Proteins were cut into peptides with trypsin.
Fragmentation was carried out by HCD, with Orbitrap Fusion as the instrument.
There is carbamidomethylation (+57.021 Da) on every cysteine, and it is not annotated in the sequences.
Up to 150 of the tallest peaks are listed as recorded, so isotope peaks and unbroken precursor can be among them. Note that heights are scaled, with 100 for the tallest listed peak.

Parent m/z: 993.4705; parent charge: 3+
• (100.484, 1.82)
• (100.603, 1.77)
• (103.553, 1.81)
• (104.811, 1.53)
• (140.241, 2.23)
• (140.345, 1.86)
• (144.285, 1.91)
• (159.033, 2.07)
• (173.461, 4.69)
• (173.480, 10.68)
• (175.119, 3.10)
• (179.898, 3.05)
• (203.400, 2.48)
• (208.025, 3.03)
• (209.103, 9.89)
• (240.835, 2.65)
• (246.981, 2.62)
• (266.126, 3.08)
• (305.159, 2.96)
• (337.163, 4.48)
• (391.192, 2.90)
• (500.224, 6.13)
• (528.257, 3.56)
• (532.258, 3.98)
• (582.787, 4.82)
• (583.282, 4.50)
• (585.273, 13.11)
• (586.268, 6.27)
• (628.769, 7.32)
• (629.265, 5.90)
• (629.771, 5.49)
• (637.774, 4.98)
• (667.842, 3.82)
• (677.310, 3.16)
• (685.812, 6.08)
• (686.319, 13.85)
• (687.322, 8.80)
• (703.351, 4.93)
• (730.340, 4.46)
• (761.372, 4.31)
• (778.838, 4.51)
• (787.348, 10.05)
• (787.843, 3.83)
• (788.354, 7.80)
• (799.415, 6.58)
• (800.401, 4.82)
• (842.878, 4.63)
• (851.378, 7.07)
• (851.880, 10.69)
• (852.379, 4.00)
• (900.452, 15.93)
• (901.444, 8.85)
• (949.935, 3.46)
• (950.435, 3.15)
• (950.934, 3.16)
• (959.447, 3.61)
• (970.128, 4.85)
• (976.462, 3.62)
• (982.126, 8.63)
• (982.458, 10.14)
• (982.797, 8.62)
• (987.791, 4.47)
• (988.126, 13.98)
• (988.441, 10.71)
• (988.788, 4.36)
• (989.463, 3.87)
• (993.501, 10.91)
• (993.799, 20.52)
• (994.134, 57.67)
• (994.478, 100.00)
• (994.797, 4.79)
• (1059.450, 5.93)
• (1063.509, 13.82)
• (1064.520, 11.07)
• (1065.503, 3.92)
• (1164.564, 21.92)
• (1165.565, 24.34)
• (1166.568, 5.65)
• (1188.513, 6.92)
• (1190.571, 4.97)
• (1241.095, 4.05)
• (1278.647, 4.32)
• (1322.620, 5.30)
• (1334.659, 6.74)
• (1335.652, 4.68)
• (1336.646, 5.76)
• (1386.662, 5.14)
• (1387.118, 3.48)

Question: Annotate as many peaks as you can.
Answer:
y1: 175.119
b2: 209.103
b3: 266.126
b4: 337.163
y3: 391.192
b5: 500.224
y4: 528.257
y9^2: 532.258
y10^2: 582.787
y5: 585.273
b13-18^2: 628.769
b13^2: 637.774
y12^2: 667.842
b14-17^2: 685.812
y6: 686.319
y6+i: 687.322
y13^2: 703.351
b16-17^2: 778.838
b8: 787.348
b8+i: 788.354
y7: 799.415
b18-17^2: 842.878
b18^2: 851.378
b18^2+i: 851.880
b18^2+2i: 852.379
y8: 900.452
b20-17^2: 949.935
b20-17^2+i: 950.435
b20-17^2+2i: 950.934
prec-17^3: 987.791
prec-17^3+i: 988.126
b11: 1059.450
y9: 1063.509
y9+i: 1064.520
y10: 1164.564
y10+i: 1165.565
y10+2i: 1166.568
y12: 1334.659
y12+i: 1335.652
y12+2i: 1336.646

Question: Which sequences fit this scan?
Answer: AHGAYTGENSAQSLADAGITYTLTGHSER
Conf.: 0.99